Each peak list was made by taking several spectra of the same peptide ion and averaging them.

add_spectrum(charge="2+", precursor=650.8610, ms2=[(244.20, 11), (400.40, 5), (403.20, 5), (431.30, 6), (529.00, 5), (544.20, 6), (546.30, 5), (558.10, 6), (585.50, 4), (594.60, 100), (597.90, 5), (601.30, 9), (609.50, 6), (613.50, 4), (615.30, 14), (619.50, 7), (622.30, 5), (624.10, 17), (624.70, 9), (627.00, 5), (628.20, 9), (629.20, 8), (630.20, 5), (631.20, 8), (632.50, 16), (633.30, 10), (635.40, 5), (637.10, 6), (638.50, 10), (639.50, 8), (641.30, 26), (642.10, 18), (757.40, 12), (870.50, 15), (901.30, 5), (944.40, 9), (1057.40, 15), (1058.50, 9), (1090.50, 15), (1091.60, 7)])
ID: IPGYLDLEGVPK
Match confidence: very high, 99%
Chemical formula: C61H97N13O18; Intensity explained: 53%; Backbone bonds with an ion: 6 of 11; Protein's organism: Schizosaccharomyces pombe
Fragment assignments: y2 = 244.20, y4 = 400.40, y7 = 757.40, y8 = 870.50, y10 = 1090.50, y11^2+ = 594.60, b4 = 431.30, b5 = 544.20, b8 = 901.30, b10 = 1057.40, b6-H2O = 641.30, a4 = 403.20, b10 13C = 1058.50, y10 13C = 1091.60

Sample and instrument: Sample: Schizosaccharomyces pombe. Fragmentation was carried out by CID. The fragment scans are low resolution (about ±0.5 m/z).